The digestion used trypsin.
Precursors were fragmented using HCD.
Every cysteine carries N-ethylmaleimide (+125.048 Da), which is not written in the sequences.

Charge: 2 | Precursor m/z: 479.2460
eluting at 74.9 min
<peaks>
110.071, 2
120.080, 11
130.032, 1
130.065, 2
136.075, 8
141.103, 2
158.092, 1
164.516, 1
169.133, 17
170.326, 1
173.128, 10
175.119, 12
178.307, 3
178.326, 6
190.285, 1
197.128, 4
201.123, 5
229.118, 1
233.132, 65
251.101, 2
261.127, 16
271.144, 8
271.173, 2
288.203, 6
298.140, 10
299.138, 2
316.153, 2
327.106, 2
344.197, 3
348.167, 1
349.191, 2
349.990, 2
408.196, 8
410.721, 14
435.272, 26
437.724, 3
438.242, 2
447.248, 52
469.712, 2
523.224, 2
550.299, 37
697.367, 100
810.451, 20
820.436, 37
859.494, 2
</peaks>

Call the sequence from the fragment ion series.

The 2+ precursor ion, m/z 479.2460, has neutral mass 956.477 Da.

Beginning at water plus a proton (19.018), read the y ions from the C-terminus:
y1 175.119: +156.101 = R
y2 288.203: +113.084 = L/I
y3 435.272: +147.069 = F
y4 550.299: +115.027 = D
y5 697.367: +147.068 = F
y6 810.451: +113.084 = L/I
End of the y ladder to MH+: 147.03 = M(+15.99)

b ladder (N-terminus first), start = proton (1.007):
b2 261.127: +260.120 = a gap that could be L/I + M(+15.99), or P + Y
b3 408.196: +147.069 = F
b4 523.224: +115.028 = D
Final b -> MH+ less water: 416.25 = a gap, left open

Match: M(+15.99)LFDFIR, calculated mass 956.479 Da. The ladders do not distinguish L from I.

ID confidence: 0.99
Labelled peaks: 697.37: y5, 233.13: a2, 447.25: precursor-64^2, 550.30: y4, 435.27: y3, 810.45: y6, 261.13: b2, 175.12: y1, 120.08: Imm-F, 408.20: b3, 288.20: y2, 197.13: b2-64, 344.20: b3-64, 523.22: b4, 349.19: y5^2, 158.09: y1-17